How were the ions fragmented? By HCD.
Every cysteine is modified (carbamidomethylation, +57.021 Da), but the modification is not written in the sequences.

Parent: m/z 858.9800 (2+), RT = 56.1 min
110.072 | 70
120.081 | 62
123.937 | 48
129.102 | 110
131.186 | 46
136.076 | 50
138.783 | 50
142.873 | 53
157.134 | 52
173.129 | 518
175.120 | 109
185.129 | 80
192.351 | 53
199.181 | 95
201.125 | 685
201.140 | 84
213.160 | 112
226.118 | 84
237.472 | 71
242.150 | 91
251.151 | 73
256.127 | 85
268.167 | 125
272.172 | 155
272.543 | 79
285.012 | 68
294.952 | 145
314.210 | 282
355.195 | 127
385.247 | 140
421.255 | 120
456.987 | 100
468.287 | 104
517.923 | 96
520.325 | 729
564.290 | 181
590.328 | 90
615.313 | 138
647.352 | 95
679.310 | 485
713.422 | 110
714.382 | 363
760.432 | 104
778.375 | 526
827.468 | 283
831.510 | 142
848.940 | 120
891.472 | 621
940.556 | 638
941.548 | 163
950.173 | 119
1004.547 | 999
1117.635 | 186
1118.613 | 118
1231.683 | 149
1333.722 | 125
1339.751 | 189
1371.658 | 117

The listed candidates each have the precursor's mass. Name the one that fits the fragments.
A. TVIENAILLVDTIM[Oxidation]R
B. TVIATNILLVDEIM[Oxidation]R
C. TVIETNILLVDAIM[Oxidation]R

B
Count of matched b and y ions: 3 for A, 12 for B and 3 for C.

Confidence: probable
Explained peaks:
175.120,y1
564.290,y4
679.310,y5
778.375,y6
891.472,y7
1004.547,y8
1117.635,y9
1231.683,y10
201.125,b2
314.210,b3
385.247,b4
713.422,b7
615.313,y5-64
714.382,y6-64
827.468,y7-64
940.556,y8-64
468.287,b5-18
173.129,a2
157.134,internal IA-28
185.129,internal IA
213.160,internal VI